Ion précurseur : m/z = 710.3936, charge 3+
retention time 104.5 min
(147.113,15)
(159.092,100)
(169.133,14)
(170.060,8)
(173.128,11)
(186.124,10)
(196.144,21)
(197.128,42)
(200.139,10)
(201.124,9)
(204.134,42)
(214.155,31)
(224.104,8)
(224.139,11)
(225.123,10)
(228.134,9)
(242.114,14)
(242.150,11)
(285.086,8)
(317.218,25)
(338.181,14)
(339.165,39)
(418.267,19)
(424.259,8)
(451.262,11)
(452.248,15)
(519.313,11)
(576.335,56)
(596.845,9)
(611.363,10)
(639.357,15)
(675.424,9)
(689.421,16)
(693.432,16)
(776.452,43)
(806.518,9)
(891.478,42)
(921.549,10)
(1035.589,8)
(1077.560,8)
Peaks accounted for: y1 at 147.113 | immonium W at 159.092 | y2-H2O at 186.124 | internal LN-CO at 200.139 | y4-NH3^2+ at 201.124 | y2 at 204.134 | a2 at 214.155 | b2-H2O at 224.139 | b2-NH3 at 225.123 | internal LN at 228.134 | b2 at 242.150 | y3 at 317.218 | b3-H2O at 338.181 | b3-NH3 at 339.165 | y4 at 418.267 | b4-H2O at 451.262 | b4-NH3 at 452.248 | y5 at 519.313 | y6 at 576.335 | y7 at 689.421 | b6-NH3 at 693.432 | y8 at 776.452 | b7-NH3 at 806.518 | y9 at 891.478 | b8-NH3 at 921.549 | b9-NH3 at 1035.589 | y10 at 1077.560
Call: QLNLKLLDNWDSLGTTLGK
Certainty: secure
Monoisotopic mass: 2128.1528 Da; Precursor mass error: +2.9 ppm; Bond coverage: 11 of 18; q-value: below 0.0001; Source protein: Apolipoprotein A-I (APOA1, A0A9L0RR06); Position in protein: 64-82; Species: Equus caballus; Observed mass: 2128.159 Da; Order not fixed by the main ion series: Q1-L2, N3-N9

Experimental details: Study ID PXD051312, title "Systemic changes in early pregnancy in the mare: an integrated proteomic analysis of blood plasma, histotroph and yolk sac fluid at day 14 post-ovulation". Organism: Equus caballus. The proteins were cleaved with trypsin. The experiment used HCD for fragmentation.